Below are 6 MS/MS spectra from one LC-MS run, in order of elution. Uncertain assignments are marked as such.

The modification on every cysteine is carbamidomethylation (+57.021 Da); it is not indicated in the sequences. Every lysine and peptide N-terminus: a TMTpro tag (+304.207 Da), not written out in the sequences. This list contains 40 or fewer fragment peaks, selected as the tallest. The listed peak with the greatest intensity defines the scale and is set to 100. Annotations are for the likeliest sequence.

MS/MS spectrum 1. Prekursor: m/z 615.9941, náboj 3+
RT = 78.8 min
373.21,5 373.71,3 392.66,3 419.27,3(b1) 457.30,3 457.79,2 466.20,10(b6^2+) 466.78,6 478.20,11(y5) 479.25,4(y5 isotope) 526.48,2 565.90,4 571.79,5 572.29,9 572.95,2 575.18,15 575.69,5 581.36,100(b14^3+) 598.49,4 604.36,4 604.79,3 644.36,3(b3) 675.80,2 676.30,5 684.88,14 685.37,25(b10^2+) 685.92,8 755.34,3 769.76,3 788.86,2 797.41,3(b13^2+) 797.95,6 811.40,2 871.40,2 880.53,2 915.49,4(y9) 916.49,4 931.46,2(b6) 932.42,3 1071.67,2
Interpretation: NPQTGEPINIPAGFS (confidence 0.90)
Chemical formula: C76[13C]7H129N19[15N]2O26
Calculated monoisotopic mass: 1844.9593 Da
Species: Streptomyces formicae

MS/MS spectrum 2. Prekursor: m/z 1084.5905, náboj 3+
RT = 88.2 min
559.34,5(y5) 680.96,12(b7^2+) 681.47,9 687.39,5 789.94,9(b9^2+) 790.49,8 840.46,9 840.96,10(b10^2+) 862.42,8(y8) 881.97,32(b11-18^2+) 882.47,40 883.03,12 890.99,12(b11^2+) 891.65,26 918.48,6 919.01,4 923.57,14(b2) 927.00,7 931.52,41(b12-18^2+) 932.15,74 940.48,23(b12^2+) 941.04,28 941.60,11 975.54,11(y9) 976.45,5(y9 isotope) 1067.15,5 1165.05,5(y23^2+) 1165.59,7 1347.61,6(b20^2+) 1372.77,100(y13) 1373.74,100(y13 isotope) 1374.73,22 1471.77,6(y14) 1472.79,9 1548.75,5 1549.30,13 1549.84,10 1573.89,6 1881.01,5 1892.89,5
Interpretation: WKPPGADAFTTVPNSVLSTDADVVR (confidence 0.90)
Chemical formula: C134[13C]14H233N33[15N]4O44
Calculated monoisotopic mass: 3250.7483 Da
Species: Streptomyces formicae

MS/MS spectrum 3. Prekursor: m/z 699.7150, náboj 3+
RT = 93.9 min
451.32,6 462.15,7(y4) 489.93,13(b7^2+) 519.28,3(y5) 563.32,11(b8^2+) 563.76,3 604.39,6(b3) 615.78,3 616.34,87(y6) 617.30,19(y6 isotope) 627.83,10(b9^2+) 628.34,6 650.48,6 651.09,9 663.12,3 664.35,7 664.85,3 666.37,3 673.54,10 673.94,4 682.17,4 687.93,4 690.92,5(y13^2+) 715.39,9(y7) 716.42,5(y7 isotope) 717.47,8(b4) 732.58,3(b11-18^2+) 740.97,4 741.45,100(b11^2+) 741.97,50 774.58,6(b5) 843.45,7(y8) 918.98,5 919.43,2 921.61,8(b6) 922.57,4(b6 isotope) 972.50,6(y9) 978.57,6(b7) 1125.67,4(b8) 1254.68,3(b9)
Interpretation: SVLLGFGFEQVPGSAER (confidence 0.99)
Chemical formula: C89[13C]7H150N22[15N]2O28
Calculated monoisotopic mass: 2096.1227 Da
Species: Streptomyces formicae

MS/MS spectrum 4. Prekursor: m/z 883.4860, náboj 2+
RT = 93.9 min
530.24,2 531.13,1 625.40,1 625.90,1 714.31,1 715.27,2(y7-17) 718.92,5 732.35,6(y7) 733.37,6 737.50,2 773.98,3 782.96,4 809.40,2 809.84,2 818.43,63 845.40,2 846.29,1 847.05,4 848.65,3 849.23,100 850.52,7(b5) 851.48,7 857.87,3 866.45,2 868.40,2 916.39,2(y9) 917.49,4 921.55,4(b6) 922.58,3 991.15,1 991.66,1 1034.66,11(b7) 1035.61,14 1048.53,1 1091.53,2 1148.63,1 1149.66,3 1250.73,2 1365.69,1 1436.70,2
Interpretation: GVEFIAINTDAQAL (confidence 0.90)
Chemical formula: C73[13C]7H129N17[15N]2O25
Calculated monoisotopic mass: 1764.9583 Da
Species: Streptomyces formicae

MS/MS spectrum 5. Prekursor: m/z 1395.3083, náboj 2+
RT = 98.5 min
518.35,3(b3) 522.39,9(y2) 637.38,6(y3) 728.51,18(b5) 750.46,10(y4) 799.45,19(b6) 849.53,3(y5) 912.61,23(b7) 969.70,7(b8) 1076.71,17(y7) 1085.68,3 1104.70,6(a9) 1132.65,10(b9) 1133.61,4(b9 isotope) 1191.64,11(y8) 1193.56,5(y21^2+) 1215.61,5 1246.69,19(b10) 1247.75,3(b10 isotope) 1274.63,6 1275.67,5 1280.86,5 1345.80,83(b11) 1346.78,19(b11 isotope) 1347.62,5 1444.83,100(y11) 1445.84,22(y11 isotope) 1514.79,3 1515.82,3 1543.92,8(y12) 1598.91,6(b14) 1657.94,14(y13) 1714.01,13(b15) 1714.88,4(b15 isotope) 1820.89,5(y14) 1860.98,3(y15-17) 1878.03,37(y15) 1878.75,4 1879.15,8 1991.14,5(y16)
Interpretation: VGGPIAIGYNVPGVDNLVLDAK (confidence 0.99)
Chemical formula: C115[13C]14H211N27[15N]4O36
Calculated monoisotopic mass: 2788.5984 Da
Species: Streptomyces formicae

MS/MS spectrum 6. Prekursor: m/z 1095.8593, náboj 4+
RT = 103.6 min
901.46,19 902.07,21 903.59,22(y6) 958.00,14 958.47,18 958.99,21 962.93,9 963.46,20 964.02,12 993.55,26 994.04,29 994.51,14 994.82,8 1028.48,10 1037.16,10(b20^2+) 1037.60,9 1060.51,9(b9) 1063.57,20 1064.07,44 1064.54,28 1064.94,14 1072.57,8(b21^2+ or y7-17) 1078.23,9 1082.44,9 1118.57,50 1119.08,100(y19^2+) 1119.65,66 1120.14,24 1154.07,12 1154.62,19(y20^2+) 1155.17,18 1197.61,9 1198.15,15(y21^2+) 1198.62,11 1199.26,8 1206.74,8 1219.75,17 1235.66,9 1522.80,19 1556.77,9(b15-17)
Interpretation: LAGAGASLDIQTGGGEVLASAPTLPPLAVATEGWPANVAK as its M+1 isotope (confidence 0.60)

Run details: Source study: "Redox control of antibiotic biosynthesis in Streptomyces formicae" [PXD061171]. Material from Streptomyces formicae was analysed. Recorded for this sample: material: whole-cell biomass; medium: SFM agar; time: 5 days growth. Proteolytic enzyme: trypsin. Data were collected with CID fragmentation on Orbitrap Eclipse. Expect fragment mass errors of up to 0.5 m/z.